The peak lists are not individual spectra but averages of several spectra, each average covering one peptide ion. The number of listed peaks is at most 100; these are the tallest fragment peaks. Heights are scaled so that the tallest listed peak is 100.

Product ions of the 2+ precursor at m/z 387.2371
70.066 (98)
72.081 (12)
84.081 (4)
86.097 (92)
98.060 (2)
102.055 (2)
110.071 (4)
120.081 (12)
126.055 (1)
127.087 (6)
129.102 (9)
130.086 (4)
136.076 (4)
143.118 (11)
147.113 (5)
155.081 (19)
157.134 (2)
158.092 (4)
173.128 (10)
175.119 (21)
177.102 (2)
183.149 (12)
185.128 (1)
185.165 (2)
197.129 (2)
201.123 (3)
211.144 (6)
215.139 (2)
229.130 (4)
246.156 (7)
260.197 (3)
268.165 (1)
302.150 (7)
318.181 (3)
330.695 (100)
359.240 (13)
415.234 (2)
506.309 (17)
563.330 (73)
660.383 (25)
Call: LPGFIAR
Posterior probability: 99%
PTMs: none
Molecular formula: C37H60N10O8
Monoisotopic mass: 772.4596 Da
Matched intensity: 87%
Backbone bonds with an ion: 6 of 6
From protein: Type I restriction enzyme EcoKI endonuclease subunit (hsdR, P08956)
Residues: 961-967
Matched peaks:
330.695: y6^2+
70.066: Imm-P
86.097: Imm-L/I
563.330: y5
660.383: y6
175.119: y1
155.081: int(PG)
506.309: y4
359.240: y3
183.149: a2
120.081: Imm-F
302.150: int(PGF)
246.156: y2
211.144: b2
127.087: int(PG-CO)
158.092: y1-NH3
229.130: y2-NH3
318.181: int(GFI)
157.134: int(IA-CO)
415.234: b4
185.128: int(IA)
268.165: b3

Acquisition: Species of origin: Escherichia coli. Precursor fragmentation: HCD.